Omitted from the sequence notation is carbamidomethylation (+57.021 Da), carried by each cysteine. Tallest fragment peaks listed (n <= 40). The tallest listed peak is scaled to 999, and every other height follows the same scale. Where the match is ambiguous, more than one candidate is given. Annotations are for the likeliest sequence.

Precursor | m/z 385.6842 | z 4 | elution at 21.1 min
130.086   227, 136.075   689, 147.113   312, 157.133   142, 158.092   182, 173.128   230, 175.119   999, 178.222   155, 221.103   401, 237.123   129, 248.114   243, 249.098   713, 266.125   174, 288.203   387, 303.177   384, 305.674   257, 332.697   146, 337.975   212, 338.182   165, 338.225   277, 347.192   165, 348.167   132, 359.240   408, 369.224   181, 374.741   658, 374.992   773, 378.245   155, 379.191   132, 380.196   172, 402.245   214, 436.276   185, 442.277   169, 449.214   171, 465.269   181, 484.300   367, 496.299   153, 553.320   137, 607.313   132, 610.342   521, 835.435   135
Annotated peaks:
y1-NH3: 158.092
y1: 175.119
b2-H2O: 248.114
b2-NH3: 249.098
b2: 266.125
y2: 288.203
y6++: 305.674
int(HVT): 338.182
y7-CH4SO++: 347.192
b3-NH3: 348.167
y3: 359.240
y7++: 379.191
b4-NH3: 449.214
y4: 496.299
y5: 553.320
y6: 610.342
Sequence: QHVTGEMM[+15.9949]GGHAIR 90%; QHVTGEM[+15.9949]MGGHAIR 10%
Precursor mass error: -0.3 ppm
Intensity explained: 43%
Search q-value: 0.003
Source protein: Cathepsin B (CTSB, P07858)
Cleavage: one end was not made by the enzyme

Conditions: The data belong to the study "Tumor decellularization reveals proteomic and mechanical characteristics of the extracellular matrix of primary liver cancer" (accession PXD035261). Species: Homo sapiens. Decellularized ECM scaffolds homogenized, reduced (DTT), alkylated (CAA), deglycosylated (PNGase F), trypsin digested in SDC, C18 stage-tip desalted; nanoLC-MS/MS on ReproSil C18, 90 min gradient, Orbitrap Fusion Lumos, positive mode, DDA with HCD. The proteins had been digested by trypsin. MS/MS on Orbitrap Fusion Lumos, fragmentation by HCD.